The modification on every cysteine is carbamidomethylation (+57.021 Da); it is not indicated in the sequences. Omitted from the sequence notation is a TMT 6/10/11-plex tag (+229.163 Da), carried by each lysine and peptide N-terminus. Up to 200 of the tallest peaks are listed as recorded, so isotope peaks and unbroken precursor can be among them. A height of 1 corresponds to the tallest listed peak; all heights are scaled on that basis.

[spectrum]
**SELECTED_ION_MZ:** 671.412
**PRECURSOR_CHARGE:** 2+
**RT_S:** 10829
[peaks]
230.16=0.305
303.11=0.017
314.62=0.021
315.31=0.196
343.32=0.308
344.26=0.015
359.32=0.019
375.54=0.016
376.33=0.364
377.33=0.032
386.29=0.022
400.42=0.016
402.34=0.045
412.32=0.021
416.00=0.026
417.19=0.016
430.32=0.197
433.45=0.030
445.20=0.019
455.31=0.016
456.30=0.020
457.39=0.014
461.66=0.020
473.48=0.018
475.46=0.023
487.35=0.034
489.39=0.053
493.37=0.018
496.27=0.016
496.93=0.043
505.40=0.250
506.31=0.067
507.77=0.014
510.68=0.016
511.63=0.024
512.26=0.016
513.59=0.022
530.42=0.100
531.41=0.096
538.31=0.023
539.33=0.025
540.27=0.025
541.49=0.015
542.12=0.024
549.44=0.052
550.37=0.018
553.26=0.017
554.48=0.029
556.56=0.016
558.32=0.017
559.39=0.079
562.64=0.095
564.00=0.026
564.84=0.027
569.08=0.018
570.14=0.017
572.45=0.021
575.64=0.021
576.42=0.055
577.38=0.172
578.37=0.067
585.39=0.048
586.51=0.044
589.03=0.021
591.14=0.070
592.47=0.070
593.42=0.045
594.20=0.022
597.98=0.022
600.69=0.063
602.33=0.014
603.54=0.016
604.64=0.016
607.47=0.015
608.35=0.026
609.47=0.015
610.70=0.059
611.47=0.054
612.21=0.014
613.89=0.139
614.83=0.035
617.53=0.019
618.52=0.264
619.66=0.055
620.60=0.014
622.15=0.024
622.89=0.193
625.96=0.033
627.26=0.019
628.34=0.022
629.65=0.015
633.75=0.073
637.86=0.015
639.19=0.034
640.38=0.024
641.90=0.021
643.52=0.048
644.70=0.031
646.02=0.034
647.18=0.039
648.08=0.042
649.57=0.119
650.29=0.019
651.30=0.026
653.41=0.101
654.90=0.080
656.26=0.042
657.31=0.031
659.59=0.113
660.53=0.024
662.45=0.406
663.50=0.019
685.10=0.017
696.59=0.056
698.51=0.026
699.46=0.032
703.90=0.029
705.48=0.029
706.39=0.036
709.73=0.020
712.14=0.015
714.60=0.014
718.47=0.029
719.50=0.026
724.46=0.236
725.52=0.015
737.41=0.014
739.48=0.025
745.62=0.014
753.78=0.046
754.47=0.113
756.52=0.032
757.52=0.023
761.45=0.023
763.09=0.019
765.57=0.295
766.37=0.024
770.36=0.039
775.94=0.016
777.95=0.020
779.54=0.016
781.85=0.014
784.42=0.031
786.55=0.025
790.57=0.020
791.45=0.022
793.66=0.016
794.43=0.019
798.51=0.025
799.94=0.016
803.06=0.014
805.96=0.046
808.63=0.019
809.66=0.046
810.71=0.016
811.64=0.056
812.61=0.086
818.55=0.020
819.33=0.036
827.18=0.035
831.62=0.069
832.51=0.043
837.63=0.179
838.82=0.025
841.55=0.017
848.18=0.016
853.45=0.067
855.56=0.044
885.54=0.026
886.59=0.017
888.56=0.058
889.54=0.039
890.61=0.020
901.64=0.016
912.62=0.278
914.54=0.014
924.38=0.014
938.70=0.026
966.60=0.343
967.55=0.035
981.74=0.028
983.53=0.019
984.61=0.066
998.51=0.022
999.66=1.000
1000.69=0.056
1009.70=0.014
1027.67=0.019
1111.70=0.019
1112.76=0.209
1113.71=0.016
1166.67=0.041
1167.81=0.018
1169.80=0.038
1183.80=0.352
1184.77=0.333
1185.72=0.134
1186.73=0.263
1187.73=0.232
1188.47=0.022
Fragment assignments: 376.33 [y1+ +K] | 505.40 [y2+ +E] | 618.52 [y3+ +L] | 765.57 [y4+ +F] | 912.62 [y5+ +F] | 999.66 [y6+ +S] | 343.32 [b1+ +I] | 430.32 [b2+ +S] | 577.38 [b3+ +F] | 724.46 [b4+ +F] | 837.63 [b5+ +L] | 966.60 [b6+ +E] | 487.35 [y2-H2O+] | 412.32 [b2-H2O+] | 559.39 [b3-H2O+] | 315.31 [a1+] | 402.34 [a2+] | 549.44 [a3+] | 662.45 [precursor-H2O++] | 377.33 [y1+ M+1] | 506.31 [y2+ M+1] | 578.37 [b3+ M+1] | 619.66 [y3+ M+1] | 725.52 [b4+ M+1] | 766.37 [y4+ M+1] | 838.82 [b5+ M+1] | 967.55 [b6+ M+1] | 1000.69 [y6+ M+1]
Possible identities: {"ISFFLEK": 0.99}
Modifications: only the fixed ones; Calculated mass: 1340.8110 Da; Intensity explained: 41%; From protein: Sororin (CDCA5, Q96FF9); Protein's organism: Homo sapiens; Neutral mass: 1340.809 Da

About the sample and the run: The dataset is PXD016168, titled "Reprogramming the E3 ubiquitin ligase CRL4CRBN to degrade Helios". Material from Homo sapiens was analysed. Sample details: run type: fraction series; strain: Jurkat; material: cells; health: T-cell acute lymphoblastic leukemia cell line; time: 4 hours; tmt channels: vehicle (DMSO) x3, ALV1 1 µM, ALV2 1 µM; fraction: 11. Enzyme used for proteolysis: trypsin. Run on Orbitrap Fusion Lumos, fragmented with CID. MS2 resolution: low (0.5 m/z tolerance).